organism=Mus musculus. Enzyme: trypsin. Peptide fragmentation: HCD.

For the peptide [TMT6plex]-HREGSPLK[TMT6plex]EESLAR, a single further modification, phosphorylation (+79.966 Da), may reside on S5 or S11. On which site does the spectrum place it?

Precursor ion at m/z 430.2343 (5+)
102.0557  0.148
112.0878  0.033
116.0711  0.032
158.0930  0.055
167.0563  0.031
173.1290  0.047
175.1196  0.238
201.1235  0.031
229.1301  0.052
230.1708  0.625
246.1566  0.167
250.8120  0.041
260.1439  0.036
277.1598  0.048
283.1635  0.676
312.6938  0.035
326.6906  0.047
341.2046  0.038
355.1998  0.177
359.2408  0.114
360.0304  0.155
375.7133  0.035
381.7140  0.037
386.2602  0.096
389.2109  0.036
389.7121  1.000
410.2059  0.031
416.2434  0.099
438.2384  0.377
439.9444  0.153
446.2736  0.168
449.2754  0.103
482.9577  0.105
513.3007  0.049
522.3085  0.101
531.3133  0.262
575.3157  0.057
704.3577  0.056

The residue carrying it is S5: [TMT6plex]-HREGS[Phospho]PLK[TMT6plex]EESLAR. y4 at 446.2736, y7^2 at 531.3133 and y5 at 575.3157 can be explained by S5 but not by S11.

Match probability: 99%
Peaks accounted for: y1 at 175.1196, y2 at 246.1566, y3 at 359.2408, y4 at 446.2736, y5 at 575.3157, y6 at 704.3577, y7^2 at 531.3133, b3^2 at 326.6906, b4^2 at 355.1998, y1-NH3 at 158.0930, y2-NH3 at 229.1301, y7-H2O^2 at 522.3085, b5-H3PO4^2 at 389.7121, b6-H3PO4^2 at 438.2384, int SL-CO at 173.1290, int SL at 201.1235, imm. E at 102.0557, imm. R-NH3 at 112.0878, intact tag at 230.1708